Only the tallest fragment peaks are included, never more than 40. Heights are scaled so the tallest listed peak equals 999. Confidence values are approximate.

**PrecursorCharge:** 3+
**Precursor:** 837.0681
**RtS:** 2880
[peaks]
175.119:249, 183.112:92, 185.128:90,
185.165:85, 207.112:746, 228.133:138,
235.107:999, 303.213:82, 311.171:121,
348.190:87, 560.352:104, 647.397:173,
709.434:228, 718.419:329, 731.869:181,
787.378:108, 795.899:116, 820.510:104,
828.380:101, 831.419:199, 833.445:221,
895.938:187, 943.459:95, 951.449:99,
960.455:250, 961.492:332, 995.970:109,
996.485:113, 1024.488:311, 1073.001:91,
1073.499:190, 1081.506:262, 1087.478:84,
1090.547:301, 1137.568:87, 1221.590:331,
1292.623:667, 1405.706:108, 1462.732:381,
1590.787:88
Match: YALNGAEEAQGIAMEQDASGTVRK 99%
Molecular formula: C104H169N31O39S | Monoisotopic mass: 2508.1915 Da | Precursor error: -3.6 ppm | Explained intensity: 83% | Bonds covered: 18 of 23 | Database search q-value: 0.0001 | Neutral mass: 2508.182 Da
Explained peaks: 303.213 y2 +RK; 560.352 y5 +GTV; 718.419 y7 +AS; 833.445 y8 +D; 961.492 y9 +Q; 1090.547 y10 +E; 1221.590 y11 +M; 1292.623 y12 +A; 1405.706 y13 +I; 1462.732 y14 +G; 731.869 y14 2+; 1590.787 y15 +Q; 795.899 y15 2+; 831.419 y16 2+ +A; 895.938 y17 2+ +E; 960.455 y18 2+ +E; 995.970 y19 2+ +A; 1024.488 y20 2+ +G; 1081.506 y21 2+ +N; 235.107 b2 +YA; 348.190 b3 +L; 787.378 y15-NH3 2+; 951.449 y18-H2O 2+; 1073.001 y21-NH3 2+; 1087.478 b11-NH3; 207.112 a2; 185.128 internal-AL; 228.133 internal-LN; 1073.499 y21-NH3 2+ 13C

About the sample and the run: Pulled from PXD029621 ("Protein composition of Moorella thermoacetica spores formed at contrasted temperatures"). The sample is from Moorella thermoacetica ATCC 39073. The protease used was trypsin. Acquisition: HCD on Exactive Plus.